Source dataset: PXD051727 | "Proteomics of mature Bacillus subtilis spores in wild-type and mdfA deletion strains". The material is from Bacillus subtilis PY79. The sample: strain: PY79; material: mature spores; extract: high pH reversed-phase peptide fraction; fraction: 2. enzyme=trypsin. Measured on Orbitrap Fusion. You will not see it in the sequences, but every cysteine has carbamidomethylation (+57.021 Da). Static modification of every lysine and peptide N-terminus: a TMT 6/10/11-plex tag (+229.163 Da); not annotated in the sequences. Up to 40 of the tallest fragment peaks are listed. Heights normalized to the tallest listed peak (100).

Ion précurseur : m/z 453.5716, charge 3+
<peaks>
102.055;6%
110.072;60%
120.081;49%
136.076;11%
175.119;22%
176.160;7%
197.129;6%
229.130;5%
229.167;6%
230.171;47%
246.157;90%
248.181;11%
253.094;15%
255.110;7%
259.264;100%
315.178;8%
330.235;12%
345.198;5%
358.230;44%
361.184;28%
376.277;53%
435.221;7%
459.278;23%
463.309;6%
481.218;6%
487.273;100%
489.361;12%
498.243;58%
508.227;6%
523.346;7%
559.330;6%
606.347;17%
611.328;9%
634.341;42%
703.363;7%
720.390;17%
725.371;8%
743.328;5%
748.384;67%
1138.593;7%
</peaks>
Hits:
1. QEFNIHDAR - near certain, 99%
PTMs: only the fixed ones
Formula: C56[13C]4H92N17[15N]O18
Calculated mass: 1357.6942 Da
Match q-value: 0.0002
Observed mass: 1357.693 Da
Residues whose order the peaks leave open: none
Peak annotations:
* 102.055 = Imm-E
* 110.072 = Imm-H
* 120.081 = Imm-F
* 175.119 = y1
* 229.130 = y2-NH3
* 230.171 = tag ion
* 246.157 = y2
* 253.094 = int HD
* 330.235 = a1
* 358.230 = b1
* 361.184 = y3
* 459.278 = a2
* 481.218 = y4-NH3
* 487.273 = b2
* 498.243 = y4
* 606.347 = a3
* 611.328 = y5
* 634.341 = b3
* 720.390 = a4
* 725.371 = y6
* 748.384 = b4